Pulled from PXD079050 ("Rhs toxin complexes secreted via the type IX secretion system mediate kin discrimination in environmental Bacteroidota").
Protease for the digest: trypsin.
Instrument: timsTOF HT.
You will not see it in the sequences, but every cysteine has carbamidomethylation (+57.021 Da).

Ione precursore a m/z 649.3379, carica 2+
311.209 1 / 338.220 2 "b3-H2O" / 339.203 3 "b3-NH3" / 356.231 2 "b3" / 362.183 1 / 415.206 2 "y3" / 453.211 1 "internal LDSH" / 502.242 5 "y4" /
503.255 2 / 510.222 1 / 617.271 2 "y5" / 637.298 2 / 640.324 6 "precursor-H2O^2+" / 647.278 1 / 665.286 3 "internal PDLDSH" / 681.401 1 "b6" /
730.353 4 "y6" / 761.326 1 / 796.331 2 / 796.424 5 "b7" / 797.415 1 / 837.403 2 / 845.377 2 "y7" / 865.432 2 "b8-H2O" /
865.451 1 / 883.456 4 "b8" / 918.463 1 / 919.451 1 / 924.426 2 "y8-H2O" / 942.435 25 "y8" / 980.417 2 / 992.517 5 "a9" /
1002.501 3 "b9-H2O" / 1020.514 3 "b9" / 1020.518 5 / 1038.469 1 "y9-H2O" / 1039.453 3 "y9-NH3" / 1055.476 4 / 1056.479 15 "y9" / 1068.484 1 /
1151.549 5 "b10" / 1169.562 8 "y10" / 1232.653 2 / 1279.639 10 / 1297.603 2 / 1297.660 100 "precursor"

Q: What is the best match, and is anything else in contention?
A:
1) KLNPDLDSHMK (confidence 0.99)

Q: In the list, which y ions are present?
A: y3, y4, y5, y6, y7, y8, y9 and y10.

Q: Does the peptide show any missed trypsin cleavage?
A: Yes, 1; the enzyme did not cut after K1.

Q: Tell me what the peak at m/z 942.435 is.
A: The peak at m/z 942.435 is the ion y8, which here means the last 8 residues (PDLDSHMK), charge 1+.